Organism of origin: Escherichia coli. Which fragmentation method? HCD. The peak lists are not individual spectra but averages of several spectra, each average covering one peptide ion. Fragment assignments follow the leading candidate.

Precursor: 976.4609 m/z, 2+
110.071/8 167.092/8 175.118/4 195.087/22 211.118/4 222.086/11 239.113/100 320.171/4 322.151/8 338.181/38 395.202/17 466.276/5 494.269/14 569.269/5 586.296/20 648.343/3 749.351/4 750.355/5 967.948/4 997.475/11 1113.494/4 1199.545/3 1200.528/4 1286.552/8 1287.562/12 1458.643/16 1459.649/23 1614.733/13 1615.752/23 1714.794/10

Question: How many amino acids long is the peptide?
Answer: Its length is 18 residues.

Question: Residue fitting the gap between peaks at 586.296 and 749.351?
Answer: Spacing 163.055 -> tyrosine (Y), residue mass 163.063.

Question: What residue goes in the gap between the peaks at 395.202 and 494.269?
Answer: Observed difference: 99.067. Matching residue: valine (V). Residue mass: 99.068.

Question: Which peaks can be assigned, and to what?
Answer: 110.071 = immonium H | 175.118 = y1 | 211.118 = a2 | 239.113 = b2 | 320.171 = b3-18 | 338.181 = b3 | 395.202 = b4 | 466.276 = a5 | 494.269 = b5 | 569.269 = y5-17 | 586.296 = y5 | 648.343 = b7-18 | 749.351 = y6 | 967.948 = prec-17(2+) | 997.475 = y8 | 1286.552 = y11 | 1287.562 = y11 M+1 | 1458.643 = y13 | 1459.649 = y13 M+1 | 1614.733 = y15 | 1615.752 = y15 M+1

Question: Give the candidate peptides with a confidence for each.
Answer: THVGVTASSDTFYPGQER (confidence 0.99)

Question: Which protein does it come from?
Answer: Uridine phosphorylase (udp, P12758), residues 151 to 168.

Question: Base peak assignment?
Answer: The ion at m/z 239.113 is b2, corresponding to the first 2 residues (TH), charge 1+.

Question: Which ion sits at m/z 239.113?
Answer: At m/z 239.113 the ion is b2, which denotes the first 2 residues (TH), charge 1+.